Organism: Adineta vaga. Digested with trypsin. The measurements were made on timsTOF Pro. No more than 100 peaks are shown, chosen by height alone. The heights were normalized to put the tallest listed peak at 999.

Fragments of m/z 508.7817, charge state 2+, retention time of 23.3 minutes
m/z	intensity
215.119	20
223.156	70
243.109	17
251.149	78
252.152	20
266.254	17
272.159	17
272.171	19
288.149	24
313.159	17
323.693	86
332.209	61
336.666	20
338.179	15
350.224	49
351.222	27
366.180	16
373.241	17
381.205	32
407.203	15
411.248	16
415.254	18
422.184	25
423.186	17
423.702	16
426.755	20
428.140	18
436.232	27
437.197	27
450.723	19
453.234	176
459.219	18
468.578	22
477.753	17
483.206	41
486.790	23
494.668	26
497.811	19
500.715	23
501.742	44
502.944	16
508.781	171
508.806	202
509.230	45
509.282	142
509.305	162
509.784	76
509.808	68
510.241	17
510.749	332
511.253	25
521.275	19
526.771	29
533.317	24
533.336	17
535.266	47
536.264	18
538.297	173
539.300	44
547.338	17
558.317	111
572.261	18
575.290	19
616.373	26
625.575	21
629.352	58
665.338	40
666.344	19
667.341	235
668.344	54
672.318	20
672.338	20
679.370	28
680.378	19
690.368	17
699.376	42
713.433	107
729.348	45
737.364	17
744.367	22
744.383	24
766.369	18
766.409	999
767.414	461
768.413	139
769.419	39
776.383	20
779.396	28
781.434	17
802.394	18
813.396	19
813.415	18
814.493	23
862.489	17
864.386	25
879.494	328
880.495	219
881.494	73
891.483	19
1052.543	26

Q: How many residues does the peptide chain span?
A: 8 residues long.

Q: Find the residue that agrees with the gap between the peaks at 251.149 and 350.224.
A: The peaks are 99.075 apart, matching valine (V) with residue mass 99.068.

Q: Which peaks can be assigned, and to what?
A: y6 at 766.409 | y6 M+1 at 767.414 | y7 at 879.494 | y5 at 667.341 | y7 M+1 at 880.495 | y4 at 538.297 | prec^2 at 508.781 | prec^2 M+1 at 509.282 | y6 M+2 at 768.413 | b2 at 251.149 | prec^2 M+2 at 509.784 | y7 M+2 at 881.494 | a2 at 223.156 | b3-H2O at 332.209 | y5 M+1 at 668.344 | b3 at 350.224 | y4 M+1 at 539.300 | y6 M+3 at 769.419 | b6 at 679.370 | b2 M+1 at 252.152 | y4-NH3 at 521.275 | b6 M+1 at 680.378 | y2 at 338.179

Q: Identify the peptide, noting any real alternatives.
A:
1. HIVESLYR, 0.98

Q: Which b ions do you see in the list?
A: b2, b3 and b6.

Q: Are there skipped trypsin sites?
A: None.